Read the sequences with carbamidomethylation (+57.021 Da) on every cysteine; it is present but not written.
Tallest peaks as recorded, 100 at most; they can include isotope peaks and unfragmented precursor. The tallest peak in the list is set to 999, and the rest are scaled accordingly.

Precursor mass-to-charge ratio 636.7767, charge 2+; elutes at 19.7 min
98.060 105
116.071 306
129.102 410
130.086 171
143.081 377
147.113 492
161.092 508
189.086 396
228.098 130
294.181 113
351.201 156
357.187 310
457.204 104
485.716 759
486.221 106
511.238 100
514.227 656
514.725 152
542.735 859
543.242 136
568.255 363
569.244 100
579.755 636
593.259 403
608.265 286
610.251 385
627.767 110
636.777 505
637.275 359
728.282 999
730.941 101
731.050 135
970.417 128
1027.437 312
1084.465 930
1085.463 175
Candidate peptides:
1) STGGK(+114.04)CGCGFK (prob. 0.99)
Mods: a diglycine remnant of ubiquitin on K5; Molecular formula: C50H81N17O18S2; Theoretical neutral mass: 1271.5387 Da; Bond coverage: 10 of 10; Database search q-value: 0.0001; Protein: Deubiquitinating protein VCPIP1 (Vcpip1, Q8CDG3); Residues: 566-576; Measured neutral mass: 1271.539 Da
Marked peaks: 728.282 (y6) | 1084.465 (y9) | 542.735 (y9++) | 485.716 (y7++) | 514.227 (y8++) | 161.092 (a2) | 636.777 (p++) | 147.113 (y1) | 129.102 (y1-H2O) | 593.259 (y10++) | 189.086 (b2) | 568.255 (y5) | 637.275 (p++ 13C) | 1027.437 (y8) | 357.187 (int GGK(+114.04)) | 1085.463 (y9 13C) | 130.086 (y1-NH3) | 351.201 (y3) | 514.725 (y8++ 13C) | 543.242 (y9++ 13C) | 228.098 (b3-H2O) | 970.417 (y7) | 294.181 (y2) | 627.767 (p-H2O++) | 486.221 (y7++ 13C) | 511.238 (y4)

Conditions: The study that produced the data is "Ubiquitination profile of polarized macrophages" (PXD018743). The biological material was derived from Mus musculus. Recorded for this sample: material: macrophages; treatment: lipopolysaccharide; extract: K-ε-GG ubiquitin remnant peptide enrichment. The protease used was trypsin. Fragmentation: HCD; instrument: Q Exactive.